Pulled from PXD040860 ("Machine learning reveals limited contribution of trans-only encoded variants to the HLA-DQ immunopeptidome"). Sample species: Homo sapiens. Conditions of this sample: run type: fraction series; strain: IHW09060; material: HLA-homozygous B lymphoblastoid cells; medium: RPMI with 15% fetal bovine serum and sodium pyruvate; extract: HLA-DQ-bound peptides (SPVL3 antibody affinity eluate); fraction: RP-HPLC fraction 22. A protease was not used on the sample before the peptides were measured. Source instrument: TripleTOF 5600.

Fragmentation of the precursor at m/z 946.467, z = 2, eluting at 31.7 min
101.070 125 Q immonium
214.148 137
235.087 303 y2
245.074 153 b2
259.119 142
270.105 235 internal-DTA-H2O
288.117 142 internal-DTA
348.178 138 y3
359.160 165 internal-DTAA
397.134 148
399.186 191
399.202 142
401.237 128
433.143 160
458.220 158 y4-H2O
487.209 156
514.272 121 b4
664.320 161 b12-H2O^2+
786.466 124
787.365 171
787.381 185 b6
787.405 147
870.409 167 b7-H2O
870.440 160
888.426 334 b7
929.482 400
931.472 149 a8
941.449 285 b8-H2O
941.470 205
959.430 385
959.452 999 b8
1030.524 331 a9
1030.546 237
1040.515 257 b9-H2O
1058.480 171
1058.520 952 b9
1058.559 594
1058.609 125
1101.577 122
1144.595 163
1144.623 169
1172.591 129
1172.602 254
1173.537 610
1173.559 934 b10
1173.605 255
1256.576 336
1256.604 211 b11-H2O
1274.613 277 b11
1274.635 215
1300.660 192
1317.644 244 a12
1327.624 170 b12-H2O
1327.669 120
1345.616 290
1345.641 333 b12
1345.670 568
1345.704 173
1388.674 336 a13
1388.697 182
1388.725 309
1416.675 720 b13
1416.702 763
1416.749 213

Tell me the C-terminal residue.
E, glutamate.

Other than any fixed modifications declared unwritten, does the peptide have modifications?
The answer is no.

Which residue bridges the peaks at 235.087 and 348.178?
The step is 113.091; leucine or isoleucine (L/I) has residue mass 113.084 and matches it.

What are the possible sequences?
EDLRSWTAVDTAAQISE
Confidence in the match: high
Competing matches: none

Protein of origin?
HLA class I histocompatibility antigen, alpha chain E (HLA-E, P13747), residues 149 to 165.